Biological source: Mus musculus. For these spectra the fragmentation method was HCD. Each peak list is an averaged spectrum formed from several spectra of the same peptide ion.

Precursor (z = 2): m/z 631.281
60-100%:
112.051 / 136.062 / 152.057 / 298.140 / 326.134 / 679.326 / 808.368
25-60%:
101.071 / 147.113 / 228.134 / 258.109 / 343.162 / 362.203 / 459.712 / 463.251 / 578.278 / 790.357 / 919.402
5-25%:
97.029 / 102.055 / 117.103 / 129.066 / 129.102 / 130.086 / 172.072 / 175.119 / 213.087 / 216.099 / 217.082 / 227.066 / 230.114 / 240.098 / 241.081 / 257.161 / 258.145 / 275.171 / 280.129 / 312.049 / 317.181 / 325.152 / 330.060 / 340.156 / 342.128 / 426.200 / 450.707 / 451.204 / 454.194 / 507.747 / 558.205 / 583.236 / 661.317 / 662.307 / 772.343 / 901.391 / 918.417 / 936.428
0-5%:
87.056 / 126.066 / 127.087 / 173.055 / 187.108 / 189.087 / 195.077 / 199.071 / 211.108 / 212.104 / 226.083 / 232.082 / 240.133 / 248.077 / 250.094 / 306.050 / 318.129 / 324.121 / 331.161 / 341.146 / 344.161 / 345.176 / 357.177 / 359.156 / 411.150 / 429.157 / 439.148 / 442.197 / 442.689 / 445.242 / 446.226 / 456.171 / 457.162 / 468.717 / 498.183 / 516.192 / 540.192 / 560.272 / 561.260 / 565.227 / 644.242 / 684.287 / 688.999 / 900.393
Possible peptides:
#1 E(-18.01)DVQETDTSQK, probability 99%
Chemical formula: C50H80N14O24
Share of listed intensity explained: 63%
Bonds covered: 9 of 10
Order not fixed by the main ion series: E1-D2
Labelled peaks:
| m/z | ion |
|---|---|
| 679.326 | y6 |
| 808.368 | y7 |
| 298.140 | a3 |
| 326.134 | b3 |
| 101.071 | Imm-Q |
| 463.251 | y4 |
| 578.278 | y5 |
| 459.712 | y8-H2O 2+ |
| 919.402 | y8-NH3 |
| 258.109 | internal-QE |
| 228.134 | internal-VQ |
| 362.203 | y3 |
| 147.113 | y1 |
| 343.162 | internal-DVQ |
| 790.357 | y7-H2O |
| 454.194 | b4 |
| 129.102 | y1-H2O |
| 936.428 | y8 |
| 583.236 | b5 |
| 275.171 | y2 |
| 130.086 | y1-NH3 |
| 258.145 | y2-NH3 |
| 227.066 | b2 |
| 240.098 | internal-QE-H2O |
| 217.082 | internal-TD |
| 257.161 | y2-H2O |
| 661.317 | y6-H2O |
| 102.055 | Imm-E |
| 216.099 | internal-SQ |
| 918.417 | y8-H2O |
| 426.200 | a4 |
| 230.114 | internal-QE-CO |
| 359.156 | internal-QET |
| 684.287 | b6 |
| 341.146 | internal-QET-H2O |
| 318.129 | internal-TDT |
| 468.717 | y8 2+ |
| 357.177 | internal-VQE |
| 560.272 | y5-H2O |
| 344.161 | internal-DVQ isotope |
| 199.071 | a2 |
| 345.176 | y3-NH3 |
| 445.242 | y4-H2O |
| 446.226 | y4-NH3 |
| 189.087 | internal-TS |
| 331.161 | y6-H2O 2+ |
| 565.227 | b5-H2O |